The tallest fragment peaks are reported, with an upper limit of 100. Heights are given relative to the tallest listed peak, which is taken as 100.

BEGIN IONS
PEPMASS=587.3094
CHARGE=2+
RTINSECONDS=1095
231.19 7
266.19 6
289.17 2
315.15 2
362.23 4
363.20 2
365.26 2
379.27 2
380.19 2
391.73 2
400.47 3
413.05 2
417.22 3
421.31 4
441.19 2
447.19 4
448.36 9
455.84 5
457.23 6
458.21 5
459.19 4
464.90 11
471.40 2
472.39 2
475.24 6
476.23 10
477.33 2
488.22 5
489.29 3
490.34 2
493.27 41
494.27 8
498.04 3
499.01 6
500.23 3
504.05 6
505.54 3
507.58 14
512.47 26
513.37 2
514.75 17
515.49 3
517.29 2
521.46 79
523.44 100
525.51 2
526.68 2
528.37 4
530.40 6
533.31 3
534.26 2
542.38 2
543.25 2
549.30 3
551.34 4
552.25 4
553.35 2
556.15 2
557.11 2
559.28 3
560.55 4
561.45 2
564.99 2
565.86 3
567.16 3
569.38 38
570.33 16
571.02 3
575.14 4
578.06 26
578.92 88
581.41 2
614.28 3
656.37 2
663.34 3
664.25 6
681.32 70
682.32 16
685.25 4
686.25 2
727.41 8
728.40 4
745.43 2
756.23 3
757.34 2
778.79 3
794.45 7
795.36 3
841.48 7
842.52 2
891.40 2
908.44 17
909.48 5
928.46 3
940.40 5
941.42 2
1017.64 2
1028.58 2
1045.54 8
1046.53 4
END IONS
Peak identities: y4 at 447.19, y6 +PH at 681.32, y7 +L at 794.45, y8 +N at 908.44, y9 +H at 1045.54, y9^2 at 523.44, b2 +KH at 266.19, b4 +NL at 493.27, b6 +PH at 727.41, b7 +N at 841.48, b8 +S at 928.46, b8^2 at 464.90, b9^2 +L at 521.46, y3-H2O at 315.15, y6-H2O at 663.34, y8-NH3 at 891.40, b3-H2O at 362.23, b4-H2O at 475.24, b4-NH3 at 476.23, b9-H2O^2 at 512.47, y9-H2O^2 or y9-NH3^2 at 514.75, parent-H2O^2 at 578.06, b4-NH3 iso1 at 477.33, b4 iso1 at 494.27, y6 iso1 at 682.32, b6 iso1 at 728.40, y7 iso1 at 795.36, b7 iso1 at 842.52, y8 iso1 at 909.48, y9 iso1 at 1046.53
Peptide matches:
- KHNLPHNSLN [99%]
Modifications: none
Elemental formula: C50H80N18O15
Calculated monoisotopic mass: 1172.6051 Da
Cleavages seen: 8 of 9
Organism: Escherichia coli
Observed mass: 1172.604 Da
Cleavage: one end was not made by the enzyme

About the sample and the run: Derived from Escherichia coli. Sample details: method: C18 nanoLC, Orbitrap Fusion Lumos, positive mode, DDA CID. Proteolysis: trypsin. MS2 fragmentation method: CID. Fragment m/z values are accurate only to about 0.5.